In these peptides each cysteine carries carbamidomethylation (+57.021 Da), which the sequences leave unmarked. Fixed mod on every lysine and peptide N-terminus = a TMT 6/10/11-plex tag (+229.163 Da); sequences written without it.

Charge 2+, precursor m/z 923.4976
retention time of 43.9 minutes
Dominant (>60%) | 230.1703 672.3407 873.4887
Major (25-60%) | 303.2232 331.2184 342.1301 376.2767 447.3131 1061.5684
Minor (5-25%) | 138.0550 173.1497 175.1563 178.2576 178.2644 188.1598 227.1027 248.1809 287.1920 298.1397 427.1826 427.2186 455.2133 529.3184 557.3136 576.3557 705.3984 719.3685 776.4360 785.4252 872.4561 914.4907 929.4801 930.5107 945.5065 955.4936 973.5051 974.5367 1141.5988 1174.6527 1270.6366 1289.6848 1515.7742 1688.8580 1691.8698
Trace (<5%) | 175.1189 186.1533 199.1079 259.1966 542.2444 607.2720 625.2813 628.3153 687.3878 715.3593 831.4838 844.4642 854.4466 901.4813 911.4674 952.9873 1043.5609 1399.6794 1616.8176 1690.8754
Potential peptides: {"TPEDISTPAEEAK": 0.99}
Calculated monoisotopic mass: 1844.9773 Da
Bond coverage: 11 of 12
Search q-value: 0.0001
Measured neutral mass: 1844.981 Da
Residues the ladder does not order: P2-E3
Marked peaks: 199.1079 internal TP, 227.1027 internal PE, 230.1703 cleaved tag, 298.1397 internal PAE, 303.2232 a1+, 331.2184 b1+, 342.1301 internal PED, 376.2767 y1+, 427.1826 internal PAEE, 447.3131 y2+, 455.2133 internal PEDI, 529.3184 a3+, 542.2444 internal PEDIS, 557.3136 b3+, 576.3557 y3+, 672.3407 b4+, 687.3878 y4-H2O+, 705.3984 y4+, 776.4360 y5+, 785.4252 b5+, 844.4642 a6+, 854.4466 b6-H2O+, 872.4561 b6+, 873.4887 y6+, 914.4907 parent-H2O++, 945.5065 a7+, 955.4936 b7-H2O+, 973.5051 b7+, 974.5367 y7+, 1043.5609 y8-H2O+, 1061.5684 y8+, 1141.5988 b9+, 1174.6527 y9+, 1270.6366 b10+, 1289.6848 y10+, 1399.6794 b11+, 1515.7742 y12+

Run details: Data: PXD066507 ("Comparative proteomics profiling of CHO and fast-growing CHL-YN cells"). Sample origin: Cricetulus griseus. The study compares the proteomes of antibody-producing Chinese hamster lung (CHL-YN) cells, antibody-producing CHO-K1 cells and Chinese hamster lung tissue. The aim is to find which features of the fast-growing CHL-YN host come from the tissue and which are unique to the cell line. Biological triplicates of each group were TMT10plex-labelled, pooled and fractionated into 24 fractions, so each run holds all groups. Conditions of this sample: tmt channels: CHO-K1-IgG cells, CHL-YN-IgG cells, lung tissue (triplicates); fraction: 24. Peptides were generated by digestion with trypsin. Precursors were fragmented using HCD; instrument: Orbitrap Fusion Lumos.